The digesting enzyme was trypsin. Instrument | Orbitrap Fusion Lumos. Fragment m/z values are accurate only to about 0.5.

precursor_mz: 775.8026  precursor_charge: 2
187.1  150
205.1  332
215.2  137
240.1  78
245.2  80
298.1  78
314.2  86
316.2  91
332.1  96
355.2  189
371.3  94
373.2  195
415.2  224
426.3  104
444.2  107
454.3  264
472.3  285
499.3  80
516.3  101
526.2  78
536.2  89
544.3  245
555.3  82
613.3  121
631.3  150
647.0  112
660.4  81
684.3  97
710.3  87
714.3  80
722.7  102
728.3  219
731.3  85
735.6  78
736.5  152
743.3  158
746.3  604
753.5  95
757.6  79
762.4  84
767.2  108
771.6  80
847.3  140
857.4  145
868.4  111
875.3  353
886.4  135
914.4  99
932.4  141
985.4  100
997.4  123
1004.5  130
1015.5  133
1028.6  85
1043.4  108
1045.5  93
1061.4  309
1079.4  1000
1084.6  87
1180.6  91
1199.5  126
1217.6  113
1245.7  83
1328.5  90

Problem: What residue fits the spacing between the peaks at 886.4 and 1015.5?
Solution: The spacing comes out at 129.1. That corresponds to glutamate (E), residue mass 129.0.

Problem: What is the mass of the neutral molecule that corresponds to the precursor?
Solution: Mass (neutral) 1549.591 Da, computed as (m/z − 1.00728) × 2.

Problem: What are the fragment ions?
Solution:
- 205.1: y2 +GE
- 536.2: y5 +SDE
- 1079.4: y10
- 1180.6: y11 +T
- 215.2: b2 +VD
- 314.2: b3 +V
- 371.3: b4 +G
- 472.3: b5 +T
- 684.3: b7 +PD
- 886.4: b9 +SD
- 1015.5: b10 +E
- 1217.6: b12 +SD
- 316.2: y3-H2O
- 454.3: b5-H2O
- 753.5: b8-H2O
- 868.4: b9-H2O
- 997.4: b10-H2O
- 1199.5: b12-H2O
- 1328.5: b13-H2O
- 444.2: a5
- 187.1: a2 or y2-H2O

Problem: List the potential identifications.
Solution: VDVGTPDSDESDEGE (very strong, 99%)

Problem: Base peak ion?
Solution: The signal at m/z 1079.4 corresponds to y10, namely the last 10 residues (PDSDESDEGE), charge 1+.

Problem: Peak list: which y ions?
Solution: y2, y5, y10 and y11.